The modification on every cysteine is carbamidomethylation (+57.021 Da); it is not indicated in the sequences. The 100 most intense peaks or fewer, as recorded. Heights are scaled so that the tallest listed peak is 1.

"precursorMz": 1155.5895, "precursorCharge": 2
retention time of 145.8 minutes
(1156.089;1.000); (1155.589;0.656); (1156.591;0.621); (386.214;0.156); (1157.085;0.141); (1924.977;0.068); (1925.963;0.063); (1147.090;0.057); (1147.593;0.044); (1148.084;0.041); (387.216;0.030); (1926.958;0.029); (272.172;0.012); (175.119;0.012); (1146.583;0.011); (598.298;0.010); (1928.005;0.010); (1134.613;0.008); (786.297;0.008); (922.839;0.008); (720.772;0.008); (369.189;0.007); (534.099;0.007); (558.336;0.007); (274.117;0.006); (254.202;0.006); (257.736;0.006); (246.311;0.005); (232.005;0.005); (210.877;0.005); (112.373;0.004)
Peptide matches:
1. KSESEVEEAAAIIAQRPDNPR (confidence 0.60)
Measured neutral mass: 2309.164 Da
Explained peaks: 175.119 (y1), 272.172 (y2), 369.189 (y3-NH3), 386.214 (y3), 387.216 (y3 13C), 598.298 (y5), 1146.583 (precursor-H2O²⁺), 1147.090 (precursor-NH3²⁺), 1147.593 (precursor-NH3²⁺ 13C), 1155.589 (precursor²⁺), 1156.089 (precursor²⁺ 13C), 1156.591 (precursor²⁺ 13C2), 1157.085 (precursor²⁺ 13C3), 1924.977 (b18)

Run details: Origin (species): Homo sapiens. Digestion: trypsin. The spectra were recorded with HCD fragmentation.